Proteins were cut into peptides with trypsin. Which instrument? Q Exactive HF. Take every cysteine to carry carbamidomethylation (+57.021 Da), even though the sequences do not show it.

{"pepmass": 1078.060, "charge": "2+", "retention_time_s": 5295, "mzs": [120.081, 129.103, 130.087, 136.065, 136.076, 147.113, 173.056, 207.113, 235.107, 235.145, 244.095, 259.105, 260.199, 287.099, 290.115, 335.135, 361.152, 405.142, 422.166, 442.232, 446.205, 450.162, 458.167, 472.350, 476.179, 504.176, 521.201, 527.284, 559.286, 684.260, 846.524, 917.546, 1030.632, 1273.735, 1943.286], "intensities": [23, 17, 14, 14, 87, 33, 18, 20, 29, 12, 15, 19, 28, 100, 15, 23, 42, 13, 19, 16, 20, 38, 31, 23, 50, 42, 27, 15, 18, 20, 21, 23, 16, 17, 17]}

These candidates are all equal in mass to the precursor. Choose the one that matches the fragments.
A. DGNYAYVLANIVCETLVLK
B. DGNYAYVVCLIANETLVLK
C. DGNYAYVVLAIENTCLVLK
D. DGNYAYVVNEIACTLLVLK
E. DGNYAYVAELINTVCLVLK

The answer is D. For the b and y ions, the match counts are 8 for A, 9 for B, 9 for C, 12 for D and 8 for E.

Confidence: 0.99
Assignments:
147.113,y1
260.199,y2
472.350,y4
846.524,y7
917.546,y8
1030.632,y9
1273.735,y11
173.056,b2
287.099,b3
450.162,b4
521.201,b5
684.260,b6
129.103,y1-H2O
130.087,y1-NH3
504.176,b5-NH3
259.105,a3
422.166,a4
207.113,int(YA-CO)
235.107,int(YA)
244.095,int(NE)
335.135,int(GNY)
442.232,int(VVNE)
446.205,int(IACT)
136.076,imm(Y)